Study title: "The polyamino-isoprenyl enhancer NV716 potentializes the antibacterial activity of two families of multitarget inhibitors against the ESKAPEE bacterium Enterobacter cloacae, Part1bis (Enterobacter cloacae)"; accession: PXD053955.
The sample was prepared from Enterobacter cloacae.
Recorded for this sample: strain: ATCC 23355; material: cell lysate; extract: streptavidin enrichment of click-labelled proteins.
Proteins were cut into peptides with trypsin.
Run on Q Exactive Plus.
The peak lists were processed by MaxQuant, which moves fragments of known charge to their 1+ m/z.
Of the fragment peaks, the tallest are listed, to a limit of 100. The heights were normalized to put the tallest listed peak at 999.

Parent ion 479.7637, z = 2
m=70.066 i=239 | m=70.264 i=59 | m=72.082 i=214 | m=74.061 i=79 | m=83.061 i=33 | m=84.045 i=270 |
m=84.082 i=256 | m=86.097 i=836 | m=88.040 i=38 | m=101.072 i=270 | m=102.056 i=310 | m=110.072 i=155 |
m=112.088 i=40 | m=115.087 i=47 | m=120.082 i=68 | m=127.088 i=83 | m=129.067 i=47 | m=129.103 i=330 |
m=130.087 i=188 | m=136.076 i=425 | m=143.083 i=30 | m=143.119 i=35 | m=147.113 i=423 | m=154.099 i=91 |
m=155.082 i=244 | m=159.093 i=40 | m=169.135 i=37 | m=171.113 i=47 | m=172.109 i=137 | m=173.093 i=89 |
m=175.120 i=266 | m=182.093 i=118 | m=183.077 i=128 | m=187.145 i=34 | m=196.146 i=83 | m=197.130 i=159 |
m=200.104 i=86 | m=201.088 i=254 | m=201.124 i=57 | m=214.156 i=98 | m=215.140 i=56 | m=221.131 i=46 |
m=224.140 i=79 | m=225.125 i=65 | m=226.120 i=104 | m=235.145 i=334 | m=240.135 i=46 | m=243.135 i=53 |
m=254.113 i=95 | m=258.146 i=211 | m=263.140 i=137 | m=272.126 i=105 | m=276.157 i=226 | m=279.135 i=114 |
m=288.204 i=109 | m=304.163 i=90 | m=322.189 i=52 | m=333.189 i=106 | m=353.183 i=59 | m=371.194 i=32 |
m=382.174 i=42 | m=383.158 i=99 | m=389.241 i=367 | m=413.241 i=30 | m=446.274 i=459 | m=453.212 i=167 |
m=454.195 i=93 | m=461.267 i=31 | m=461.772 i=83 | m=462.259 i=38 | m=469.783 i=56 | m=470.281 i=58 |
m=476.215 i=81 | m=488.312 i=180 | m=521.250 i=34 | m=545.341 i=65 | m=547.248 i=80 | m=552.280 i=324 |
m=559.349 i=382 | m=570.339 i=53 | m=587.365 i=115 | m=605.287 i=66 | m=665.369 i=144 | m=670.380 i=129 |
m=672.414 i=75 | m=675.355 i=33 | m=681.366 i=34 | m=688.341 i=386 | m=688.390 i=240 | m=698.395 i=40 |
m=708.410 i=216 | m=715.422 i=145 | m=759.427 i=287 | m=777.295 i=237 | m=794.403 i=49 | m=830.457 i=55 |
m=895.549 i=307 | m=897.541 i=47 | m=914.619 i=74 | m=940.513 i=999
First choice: QAAEAVLEK [99%]
Formula: C41H71N11O15 | Error: -0.3 ppm | Explained intensity: 45% | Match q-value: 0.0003 | From protein: Hydrogenase expression/formation protein HypE (hypE, A0A7H8UDJ9) | Taxon: Enterobacter cloacae | Observed mass: 957.513 Da
Identified fragments:
72.082,Imm-V
84.045,Imm-E-H2O
84.082,Imm-K-NH3
86.097,Imm-L/I
101.072,a1
102.056,Imm-E
129.103,y1-H2O
130.087,y1-NH3
147.113,y1
172.109,a2
182.093,b2-H2O
183.077,b2-NH3
200.104,b2
254.113,b3-NH3
258.146,y2-H2O
272.126,internal AAE
276.157,y2
371.194,internal AEAV
382.174,b4-H2O
383.158,b4-NH3
389.241,y3
413.241,internal EAVL
453.212,b5-H2O
454.195,b5-NH3
488.312,y4
552.280,b6-H2O
559.349,y5
665.369,b7-H2O
670.380,y6-H2O
688.390,y6
759.427,y7
794.403,b8-H2O